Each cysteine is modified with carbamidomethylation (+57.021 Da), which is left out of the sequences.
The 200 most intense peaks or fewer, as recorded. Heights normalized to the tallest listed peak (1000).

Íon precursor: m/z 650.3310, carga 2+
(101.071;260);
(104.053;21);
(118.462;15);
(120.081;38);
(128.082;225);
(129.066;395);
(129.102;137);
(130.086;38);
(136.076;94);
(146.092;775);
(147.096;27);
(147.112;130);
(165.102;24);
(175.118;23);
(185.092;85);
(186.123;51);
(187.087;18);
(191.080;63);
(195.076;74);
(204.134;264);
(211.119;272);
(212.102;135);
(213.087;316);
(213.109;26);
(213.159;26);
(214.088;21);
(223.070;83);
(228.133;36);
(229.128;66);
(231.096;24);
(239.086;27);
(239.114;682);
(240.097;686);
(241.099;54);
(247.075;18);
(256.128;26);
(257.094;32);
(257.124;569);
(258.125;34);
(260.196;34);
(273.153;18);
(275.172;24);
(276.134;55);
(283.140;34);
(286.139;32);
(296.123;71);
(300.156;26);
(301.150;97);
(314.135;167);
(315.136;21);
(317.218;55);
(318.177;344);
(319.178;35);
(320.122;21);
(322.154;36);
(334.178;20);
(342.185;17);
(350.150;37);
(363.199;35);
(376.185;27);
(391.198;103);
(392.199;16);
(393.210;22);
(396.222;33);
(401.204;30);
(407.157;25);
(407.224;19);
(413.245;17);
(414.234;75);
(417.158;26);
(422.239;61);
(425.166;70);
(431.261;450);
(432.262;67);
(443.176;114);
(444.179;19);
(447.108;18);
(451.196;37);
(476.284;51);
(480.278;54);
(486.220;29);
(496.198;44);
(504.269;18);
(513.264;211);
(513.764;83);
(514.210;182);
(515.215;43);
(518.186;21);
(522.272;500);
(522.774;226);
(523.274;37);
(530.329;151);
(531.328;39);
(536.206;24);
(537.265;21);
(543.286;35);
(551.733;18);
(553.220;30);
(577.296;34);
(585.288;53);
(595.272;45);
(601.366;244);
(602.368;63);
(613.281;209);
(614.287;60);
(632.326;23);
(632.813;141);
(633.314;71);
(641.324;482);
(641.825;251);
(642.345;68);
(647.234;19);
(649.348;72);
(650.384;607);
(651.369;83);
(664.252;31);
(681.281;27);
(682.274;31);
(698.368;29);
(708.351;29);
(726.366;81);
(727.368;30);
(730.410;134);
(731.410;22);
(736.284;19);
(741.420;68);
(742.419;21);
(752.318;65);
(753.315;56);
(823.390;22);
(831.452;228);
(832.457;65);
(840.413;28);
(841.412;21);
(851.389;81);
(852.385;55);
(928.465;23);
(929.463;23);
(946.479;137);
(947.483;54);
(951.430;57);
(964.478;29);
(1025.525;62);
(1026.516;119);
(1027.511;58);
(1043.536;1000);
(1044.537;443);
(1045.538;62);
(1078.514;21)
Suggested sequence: QQPDTEAVLNGK, probability 99%
PTMs: none
Chemical formula: C54H90N16O21
Theoretical neutral mass: 1298.6466 Da
Share of listed intensity explained: 67%
Taxon: Homo sapiens
Precursor neutral mass: 1298.647 Da
Order taken from the database: none
Annotated peaks:
a(1)	101.071
y(1)-H2O	129.102
y(1)-NH3	130.086
y(1)	147.112
internal-PD-CO	185.092
y(2)-H2O	186.123
y(2)	204.134
internal-PD	213.087
internal-VL	213.159
internal-PD isotope	214.088
internal-LN	228.133
a(2)	229.128
internal-TE	231.096
b(2)-H2O	239.114
b(2)-NH3	240.097
b(2)-NH3 isotope	241.099
b(2)	257.124
b(2) isotope	258.125
internal-PDT-H2O	296.123
internal-EAV	300.156
y(3)-NH3	301.150
internal-PDT	314.135
internal-PDT isotope	315.136
y(3)	318.177
y(3) isotope	319.178
internal-TEAV	401.204
y(8)-H2O++	407.224
y(4)-NH3	414.234
internal-DTEA	417.158
y(4)	431.261
y(4) isotope	432.262
internal-PDTE	443.176
internal-PDTE isotope	444.179
b(4)-H2O	451.196
y(10)-H2O++	513.264
y(10)-H2O++ isotope	513.764
internal-PDTEA	514.210
internal-PDTEA isotope	515.215
y(10)++	522.272
y(10)++ isotope	522.774
y(10)++ 2nd isotope	523.274
y(5)	530.329
y(5) isotope	531.328
b(5)-NH3	553.220
y(11)-H2O++	577.296
y(6)	601.366
y(6) isotope	602.368
internal-PDTEAV	613.281
internal-PDTEAV isotope	614.287
prec-H2O++	641.324
prec-H2O++ isotope	641.825
b(6)-H2O	681.281
y(7)	730.410
y(7) isotope	731.410
b(7)-H2O	752.318
b(7)-H2O isotope	753.315
y(8)	831.452
y(8) isotope	832.457
b(8)-H2O	851.389
b(8)-H2O isotope	852.385
y(9)-H2O	928.465
y(9)-H2O isotope	929.463
y(9)	946.479
y(9) isotope	947.483
b(9)-H2O	964.478
y(10)-H2O	1025.525
y(10)-NH3	1026.516
y(10)-NH3 isotope	1027.511
y(10)	1043.536
y(10) isotope	1044.537
y(10) 2nd isotope	1045.538
b(10)-H2O	1078.514

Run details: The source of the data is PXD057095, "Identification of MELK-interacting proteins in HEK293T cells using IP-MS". This one is from Homo sapiens. Sample details: strain: HEK293T; material: cell lysate; extract: anti-FLAG immunoprecipitate, 3×FLAG peptide eluate; time: 48 h after transfection. Enzyme: trypsin. The spectra come from Q Exactive HF, and fragmentation was by HCD.